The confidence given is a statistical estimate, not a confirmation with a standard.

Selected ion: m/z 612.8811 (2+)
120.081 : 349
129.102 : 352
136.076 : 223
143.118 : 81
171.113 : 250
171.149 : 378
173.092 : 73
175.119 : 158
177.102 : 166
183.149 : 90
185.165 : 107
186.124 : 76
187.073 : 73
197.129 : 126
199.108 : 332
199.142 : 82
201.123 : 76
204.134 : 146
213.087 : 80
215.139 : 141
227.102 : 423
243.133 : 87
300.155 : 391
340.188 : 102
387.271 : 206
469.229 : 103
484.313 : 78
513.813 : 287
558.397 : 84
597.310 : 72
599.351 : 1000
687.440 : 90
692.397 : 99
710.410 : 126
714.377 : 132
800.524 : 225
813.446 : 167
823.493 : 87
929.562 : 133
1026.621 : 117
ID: VVPELEKLLGK 99%
Modifications: none
Elemental formula: C57H101N13O16
Calculated mass: 1223.7489 Da
Error: -1.0 ppm
Share of listed intensity explained: 32%
Cleavages seen: 6 of 10
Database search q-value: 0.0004
Neutral mass: 1223.748 Da
Cleavage: one end was not made by the enzyme
Residues whose order the peaks leave open: K7-L9, G10-K11
Fragment ions:
y1-18 129.102
a2 171.149
y2-18 186.124
b2 199.142
y2 204.134
internal PEL 340.188
internal PELE 469.229
internal LEKL 484.313
y9(2+) 513.813
y5 558.397
y6 687.440
internal PELEKL 710.410
y7 800.524
y8 929.562
y9 1026.621

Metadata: Experimental condition: organism: Alternaria alternata; material: resting conidia. Proteins were cut into peptides with trypsin. MS instrument: Q Exactive.